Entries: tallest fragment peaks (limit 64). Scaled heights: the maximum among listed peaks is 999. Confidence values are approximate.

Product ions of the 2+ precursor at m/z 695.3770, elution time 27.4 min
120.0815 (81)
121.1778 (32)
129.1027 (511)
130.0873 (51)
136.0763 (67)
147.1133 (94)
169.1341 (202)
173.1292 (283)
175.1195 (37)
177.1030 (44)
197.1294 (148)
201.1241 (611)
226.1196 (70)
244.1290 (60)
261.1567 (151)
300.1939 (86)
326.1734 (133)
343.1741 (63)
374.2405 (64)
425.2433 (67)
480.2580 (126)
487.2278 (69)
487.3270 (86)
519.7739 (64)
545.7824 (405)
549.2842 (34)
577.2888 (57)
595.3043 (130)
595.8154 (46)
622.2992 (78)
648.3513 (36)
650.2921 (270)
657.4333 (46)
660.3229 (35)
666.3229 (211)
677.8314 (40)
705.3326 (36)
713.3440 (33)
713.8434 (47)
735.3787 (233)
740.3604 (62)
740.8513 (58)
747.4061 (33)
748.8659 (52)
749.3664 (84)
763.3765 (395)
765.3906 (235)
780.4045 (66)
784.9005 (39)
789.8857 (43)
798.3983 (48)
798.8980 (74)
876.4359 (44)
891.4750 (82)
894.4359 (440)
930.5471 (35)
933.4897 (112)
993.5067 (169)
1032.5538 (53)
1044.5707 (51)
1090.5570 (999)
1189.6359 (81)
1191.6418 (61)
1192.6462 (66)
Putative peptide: TVVPVEVADAAYR
Posterior probability: 0.99
Not ruled out: none close
Precursor error: +6.8 ppm
Explained intensity: 52%
Backbone bonds with an ion: 8 of 12
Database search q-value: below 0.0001
Source protein: Membrane protein, putative (DVU_1762, Q72B74)
Protein's organism: Nitratidesulfovibrio vulgaris
Residues whose order the peaks leave open: T1-V2, A8-D9, A10-Y12
Interpreted peaks: [(1090.56, "y10"), (201.12, "b2"), (894.44, "y8"), (545.78, "y10(2+)"), (173.13, "a2"), (765.39, "y7"), (666.32, "y6"), (169.13, "int(VP-CO)"), (993.51, "y9"), (197.13, "int(VP)"), (326.17, "int(PVE)"), (480.26, "y4"), (300.19, "b3"), (1189.64, "y11"), (425.24, "int(VPVE)"), (136.08, "Y immonium"), (175.12, "y1")]
Looks chimeric with: RADGSYIKFDSNAAVLLNK [z=3] - y1 147.11, y2 261.16, b3 343.17, y3 374.24, b5 487.23, y4 487.33, b6 650.29, y6 657.43, b7 763.38, b8 891.48, y10 1044.57, y11 1191.64

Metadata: Organisms in this study: Nitratidesulfovibrio vulgaris str. Hildenborough and Methanococcus maripaludis S2. The sample: material: whole cells; medium: CCMA medium, anaerobic, 37 °C; time: stationary phase. Cleavage enzyme: trypsin. The fragmentation method was HCD, and the measurements were made on Orbitrap Exploris 480.